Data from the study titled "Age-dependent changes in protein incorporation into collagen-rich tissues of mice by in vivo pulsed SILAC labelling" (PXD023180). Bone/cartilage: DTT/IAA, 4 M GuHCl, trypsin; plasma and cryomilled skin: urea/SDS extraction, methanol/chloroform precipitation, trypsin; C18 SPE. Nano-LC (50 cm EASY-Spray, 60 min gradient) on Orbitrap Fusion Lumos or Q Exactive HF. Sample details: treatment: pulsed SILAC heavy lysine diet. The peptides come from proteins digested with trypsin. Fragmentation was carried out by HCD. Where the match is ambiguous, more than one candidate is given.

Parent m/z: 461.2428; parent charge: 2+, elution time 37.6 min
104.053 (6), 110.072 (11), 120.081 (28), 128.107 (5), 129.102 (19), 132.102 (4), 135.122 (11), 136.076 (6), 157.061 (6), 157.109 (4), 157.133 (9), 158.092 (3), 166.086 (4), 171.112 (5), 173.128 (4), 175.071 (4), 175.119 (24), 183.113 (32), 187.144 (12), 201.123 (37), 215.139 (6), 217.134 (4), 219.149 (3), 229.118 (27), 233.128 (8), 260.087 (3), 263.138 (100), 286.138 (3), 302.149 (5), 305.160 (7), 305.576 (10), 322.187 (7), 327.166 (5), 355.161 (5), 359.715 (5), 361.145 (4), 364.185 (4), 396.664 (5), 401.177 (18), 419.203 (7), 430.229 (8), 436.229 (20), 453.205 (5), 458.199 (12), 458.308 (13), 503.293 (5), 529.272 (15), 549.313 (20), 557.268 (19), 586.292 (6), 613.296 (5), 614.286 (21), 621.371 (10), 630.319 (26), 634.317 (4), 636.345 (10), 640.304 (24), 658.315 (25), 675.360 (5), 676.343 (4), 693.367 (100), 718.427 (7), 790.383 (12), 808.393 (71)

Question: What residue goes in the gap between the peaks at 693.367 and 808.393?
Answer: The gap amounts to 115.026; the matching residue is aspartate (D) at residue mass 115.027.

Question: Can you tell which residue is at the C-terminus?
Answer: Arginine, R.

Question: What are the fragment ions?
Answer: y1 at 175.119 | y2 at 322.187 | y3 at 436.229 | y4 at 549.313 | y5 at 636.345 | y6 at 693.367 | y7 at 808.393 | b2 at 229.118 | b3 at 286.138 | y1-H2O at 157.109 | y1-NH3 at 158.092 | y2-NH3 at 305.160 | y3-NH3 at 419.203 | y6-H2O at 675.360 | y6-NH3 at 676.343 | y7-H2O at 790.383 | b4-H2O at 355.161 | a2 at 201.123 | DGS internal at 260.087 | imm(F) at 120.081

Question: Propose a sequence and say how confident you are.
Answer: LDGSINFR
Match probability: 99%

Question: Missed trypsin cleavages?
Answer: No, none.

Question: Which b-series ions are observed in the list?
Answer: b2 and b3.

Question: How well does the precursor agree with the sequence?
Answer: We calculate m/z 461.2431, so the error is -0.6 ppm.

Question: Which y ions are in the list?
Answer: y1, y2, y3, y4, y5, y6 and y7.